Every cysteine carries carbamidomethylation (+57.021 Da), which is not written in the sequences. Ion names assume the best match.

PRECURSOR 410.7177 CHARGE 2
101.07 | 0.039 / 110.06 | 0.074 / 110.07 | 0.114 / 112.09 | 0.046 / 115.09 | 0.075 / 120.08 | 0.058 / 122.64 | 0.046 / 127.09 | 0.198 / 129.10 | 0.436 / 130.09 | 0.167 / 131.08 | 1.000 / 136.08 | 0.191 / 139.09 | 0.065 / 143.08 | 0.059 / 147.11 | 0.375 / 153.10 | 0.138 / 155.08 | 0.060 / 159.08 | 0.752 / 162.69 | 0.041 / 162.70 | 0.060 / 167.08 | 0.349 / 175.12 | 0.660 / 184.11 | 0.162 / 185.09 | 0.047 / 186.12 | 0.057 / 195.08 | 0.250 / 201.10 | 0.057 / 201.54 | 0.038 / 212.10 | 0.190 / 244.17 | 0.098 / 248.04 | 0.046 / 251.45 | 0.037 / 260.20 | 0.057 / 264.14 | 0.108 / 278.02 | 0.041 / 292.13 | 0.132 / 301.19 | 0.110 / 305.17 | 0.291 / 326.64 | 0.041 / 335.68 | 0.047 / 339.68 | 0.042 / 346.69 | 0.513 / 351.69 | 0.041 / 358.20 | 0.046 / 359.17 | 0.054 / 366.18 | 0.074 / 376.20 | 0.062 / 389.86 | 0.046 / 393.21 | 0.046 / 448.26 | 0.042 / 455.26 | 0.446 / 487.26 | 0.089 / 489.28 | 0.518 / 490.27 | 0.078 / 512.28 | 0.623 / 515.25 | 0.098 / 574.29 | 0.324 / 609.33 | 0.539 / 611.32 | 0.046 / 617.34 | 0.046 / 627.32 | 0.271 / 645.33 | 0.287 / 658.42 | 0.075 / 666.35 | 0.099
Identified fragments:
  101.07 imm(Q)
  127.09 a_1+
  129.10 y_1-H2O+
  130.09 y_1-NH3+
  147.11 y_1+
  155.08 b_1+
  184.11 a_2+
  195.08 b_2-NH3+
  212.10 b_2+
  244.17 y_2+
  292.13 b_3-NH3+
  301.19 y_3+
  305.17 y_7++
  358.20 y_4+
  366.18 b_4+
  455.26 y_5+
  512.28 y_6+
  609.33 y_7+
  666.35 y_8+
ID: [Delta:H(2)C(2)]-QGPGPGGPK - 0.85
Modifications: an acetaldehyde adduct on the N-terminus | Monoisotopic mass: 819.4239 Da | Error: -3.7 ppm | Intensity explained: 38% | Backbone bonds with an ion: 8 of 8 | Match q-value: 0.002 | Organism: Homo sapiens | Measured neutral mass: 819.421 Da

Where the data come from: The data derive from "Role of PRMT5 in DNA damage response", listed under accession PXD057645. The origin of the sample is Homo sapiens. Protein cleavage by trypsin. MS instrument: Orbitrap Exploris 240 | fragmentation: HCD.